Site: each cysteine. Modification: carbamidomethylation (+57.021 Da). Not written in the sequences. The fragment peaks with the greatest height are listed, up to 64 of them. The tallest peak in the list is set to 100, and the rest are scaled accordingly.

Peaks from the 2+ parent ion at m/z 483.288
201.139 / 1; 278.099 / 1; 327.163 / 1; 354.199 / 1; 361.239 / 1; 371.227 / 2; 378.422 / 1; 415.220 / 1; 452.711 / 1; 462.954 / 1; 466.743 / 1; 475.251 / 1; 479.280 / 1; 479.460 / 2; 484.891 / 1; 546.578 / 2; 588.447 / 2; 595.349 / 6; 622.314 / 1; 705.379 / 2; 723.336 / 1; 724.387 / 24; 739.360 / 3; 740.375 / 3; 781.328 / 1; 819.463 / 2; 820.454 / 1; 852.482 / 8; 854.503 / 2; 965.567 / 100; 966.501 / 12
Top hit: IKESFK(+86.04)K
Assignment confidence: fairly high
Could also be: nothing close
Modifications: hydroxyisobutyrylation on K6
Molecular formula: C45H76N10O13
Protein: Peroxisomal trans-2-enoyl-CoA reductase (Pecr, Q99MZ7)
Stretches of unproven order: S4-F5
Fragment ions: 354.199: b3-NH3 | 361.239: y2 | 371.227: b3 | 595.349: y4 | 724.387: y5 | 819.463: b6 | 852.482: y6 | 965.567: prec

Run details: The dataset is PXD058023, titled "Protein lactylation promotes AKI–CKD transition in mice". Sample source (organism): Mus musculus. Proteolytic enzyme: trypsin. Run on timsTOF Pro. Where isotope peaks gave a fragment's charge, it was converted to its singly charged m/z.